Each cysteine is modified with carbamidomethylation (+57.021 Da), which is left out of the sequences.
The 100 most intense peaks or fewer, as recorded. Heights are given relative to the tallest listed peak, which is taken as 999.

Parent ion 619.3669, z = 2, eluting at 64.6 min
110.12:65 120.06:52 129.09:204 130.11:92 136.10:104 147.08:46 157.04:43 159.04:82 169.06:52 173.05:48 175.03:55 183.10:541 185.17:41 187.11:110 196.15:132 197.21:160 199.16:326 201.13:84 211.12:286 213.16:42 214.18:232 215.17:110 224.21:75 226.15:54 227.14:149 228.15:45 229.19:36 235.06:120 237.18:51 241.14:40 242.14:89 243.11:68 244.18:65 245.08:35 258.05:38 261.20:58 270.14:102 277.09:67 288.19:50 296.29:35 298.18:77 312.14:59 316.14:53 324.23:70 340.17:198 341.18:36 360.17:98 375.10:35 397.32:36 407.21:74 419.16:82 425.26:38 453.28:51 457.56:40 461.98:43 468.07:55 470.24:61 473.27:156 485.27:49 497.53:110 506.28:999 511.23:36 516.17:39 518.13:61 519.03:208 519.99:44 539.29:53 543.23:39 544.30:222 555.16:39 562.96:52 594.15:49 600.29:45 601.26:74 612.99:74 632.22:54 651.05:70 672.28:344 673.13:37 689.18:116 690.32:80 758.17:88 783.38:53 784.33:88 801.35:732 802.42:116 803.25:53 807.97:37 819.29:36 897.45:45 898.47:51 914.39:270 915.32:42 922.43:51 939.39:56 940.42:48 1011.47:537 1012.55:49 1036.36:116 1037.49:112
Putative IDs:
1. LLPLEQAINAR | 99%
Calculated mass: 1236.7190 Da | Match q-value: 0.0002 | Residues whose order the peaks leave open: N9-A10
Labelled peaks: y1+ 175.03; y3+ 360.17; y4+ 473.27; y5+ 544.30; y6+ 672.28; y7+ 801.35; y8+ 914.39; y9+ 1011.47; y9++ 506.28; b2+ 227.14; b3+ 324.23; y1-H2O+ 157.04; y7-H2O+ 783.38; y7-NH3+ 784.33; y8-NH3+ 897.45; b4-H2O+ 419.16; a2+ 199.16; y6+ isotope 673.13; y7+ isotope 802.42; y8+ isotope 915.32; y9+ isotope 1012.55

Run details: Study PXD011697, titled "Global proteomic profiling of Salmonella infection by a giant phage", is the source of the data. The sample is from Salmonella phage SPN3US. Sample conditions: material: cells; medium: M9CA medium with glucose. Digestion was done with trypsin. Data were collected on Orbitrap Fusion Lumos. Fragment masses are of low resolution, good to about 0.5 m/z.